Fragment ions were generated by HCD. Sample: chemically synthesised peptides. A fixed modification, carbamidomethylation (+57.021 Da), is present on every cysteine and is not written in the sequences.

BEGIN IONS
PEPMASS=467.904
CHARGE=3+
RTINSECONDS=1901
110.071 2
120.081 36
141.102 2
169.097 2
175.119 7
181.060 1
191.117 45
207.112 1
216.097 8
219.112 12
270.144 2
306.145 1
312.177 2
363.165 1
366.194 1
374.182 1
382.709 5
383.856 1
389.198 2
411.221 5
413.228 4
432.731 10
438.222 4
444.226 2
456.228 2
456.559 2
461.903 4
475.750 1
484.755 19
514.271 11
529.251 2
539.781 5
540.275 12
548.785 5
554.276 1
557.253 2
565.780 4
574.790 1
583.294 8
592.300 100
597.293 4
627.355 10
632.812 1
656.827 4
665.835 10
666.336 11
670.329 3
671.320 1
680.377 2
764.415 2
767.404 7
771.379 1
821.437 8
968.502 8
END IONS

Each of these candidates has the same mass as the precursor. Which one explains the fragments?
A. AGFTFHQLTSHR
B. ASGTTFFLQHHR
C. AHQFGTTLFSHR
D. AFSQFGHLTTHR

D - AFSQFGHLTTHR. Matched fragment ions of the b and y series: 3 for A, 4 for B, 3 for C and 16 for D.

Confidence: confident, 99%
Fragment annotation:
mz,ion
110.071,imm H
120.081,imm F
175.119,y1
191.117,a2
216.097,internal SQ
219.112,b2
306.145,b3
312.177,y2
363.165,internal FSQ
366.194,y9+++
382.709,y6++
411.221,y7++
413.228,y3
444.226,y11+++
461.903,p-H2O+++
475.750,y8-H2O++
484.755,y8++
514.271,y4
539.781,y9-H2O++
540.275,y9-NH3++
548.785,y9++
583.294,y10-H2O++
592.300,y10++
627.355,y5
656.827,y11-H2O++
665.835,y11++
666.336,y11++ iso1
764.415,y6
821.437,y7
968.502,y8